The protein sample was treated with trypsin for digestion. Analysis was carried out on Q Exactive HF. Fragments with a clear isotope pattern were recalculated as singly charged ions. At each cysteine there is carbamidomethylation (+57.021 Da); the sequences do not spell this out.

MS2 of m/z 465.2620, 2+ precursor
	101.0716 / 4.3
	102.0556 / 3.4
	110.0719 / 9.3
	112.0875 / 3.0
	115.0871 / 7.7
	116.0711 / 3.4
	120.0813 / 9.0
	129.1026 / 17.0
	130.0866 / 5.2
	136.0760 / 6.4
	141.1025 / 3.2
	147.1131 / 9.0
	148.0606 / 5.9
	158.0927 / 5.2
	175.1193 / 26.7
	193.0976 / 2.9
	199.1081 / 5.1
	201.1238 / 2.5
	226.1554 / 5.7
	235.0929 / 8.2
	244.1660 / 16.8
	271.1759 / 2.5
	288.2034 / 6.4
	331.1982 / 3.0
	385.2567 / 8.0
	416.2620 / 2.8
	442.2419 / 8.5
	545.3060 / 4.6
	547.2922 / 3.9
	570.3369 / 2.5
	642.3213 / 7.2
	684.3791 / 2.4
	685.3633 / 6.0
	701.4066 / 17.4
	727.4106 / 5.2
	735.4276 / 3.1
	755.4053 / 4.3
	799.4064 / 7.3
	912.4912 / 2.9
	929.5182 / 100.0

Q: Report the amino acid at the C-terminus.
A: R (arginine).

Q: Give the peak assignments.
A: 175.1193 -> y1 +R; 288.2034 -> y2 +I; 416.2620 -> y3 +Q; 545.3060 -> y4 +E; 701.4066 -> y5 +R; 642.3213 -> b5; 755.4053 -> b6 +I; 158.0927 -> y1-NH3; 271.1759 -> y2-NH3; 684.3791 -> y5-NH3; 799.4064 -> y6-NH3; 201.1238 -> a2; 727.4106 -> a6; 929.5182 -> parent; 101.0716 -> Q immonium; 102.0556 -> E immonium; 112.0875 -> R-NH3 immonium

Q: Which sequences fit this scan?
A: {"LDREQIR": "confident, 99%"}

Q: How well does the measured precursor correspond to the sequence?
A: Calculated m/z: 465.2618; error: +0.5 ppm.

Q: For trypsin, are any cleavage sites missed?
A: 1 missed, following R3.

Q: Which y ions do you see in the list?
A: y1, y2, y3, y4 and y5.